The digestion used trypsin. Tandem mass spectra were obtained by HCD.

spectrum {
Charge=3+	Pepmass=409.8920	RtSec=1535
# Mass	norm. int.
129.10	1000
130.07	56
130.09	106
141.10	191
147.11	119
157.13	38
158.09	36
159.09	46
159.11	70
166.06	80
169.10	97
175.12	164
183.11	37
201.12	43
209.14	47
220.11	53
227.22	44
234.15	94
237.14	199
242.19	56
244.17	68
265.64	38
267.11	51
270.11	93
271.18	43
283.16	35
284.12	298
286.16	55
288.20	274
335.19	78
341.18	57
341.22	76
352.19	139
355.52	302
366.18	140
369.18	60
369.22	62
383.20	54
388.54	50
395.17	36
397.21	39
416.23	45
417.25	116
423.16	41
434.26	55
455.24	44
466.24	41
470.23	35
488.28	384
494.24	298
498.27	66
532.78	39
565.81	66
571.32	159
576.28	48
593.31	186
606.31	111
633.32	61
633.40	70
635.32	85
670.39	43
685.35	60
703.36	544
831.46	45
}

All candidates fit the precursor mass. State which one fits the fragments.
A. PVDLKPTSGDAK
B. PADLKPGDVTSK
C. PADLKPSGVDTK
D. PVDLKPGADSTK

Candidate B. Tally of matched b and y ions: 2 for A, 13 for B, 10 for C and 3 for D.

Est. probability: 99%
Identified fragments: y1 147.11; y2 234.15; y3 335.19; y4 434.26; y6 606.31; y7 703.36; y7(2+) 352.19; y8 831.46; y8(2+) 416.23; y11(2+) 565.81; b2 169.10; b3 284.12; b4 397.21; y1-H2O 129.10; y1-NH3 130.09; y7-H2O 685.35; a2 141.10; a4 369.22; int PGD 270.11; int PGDV 369.18; int PGDVT 470.23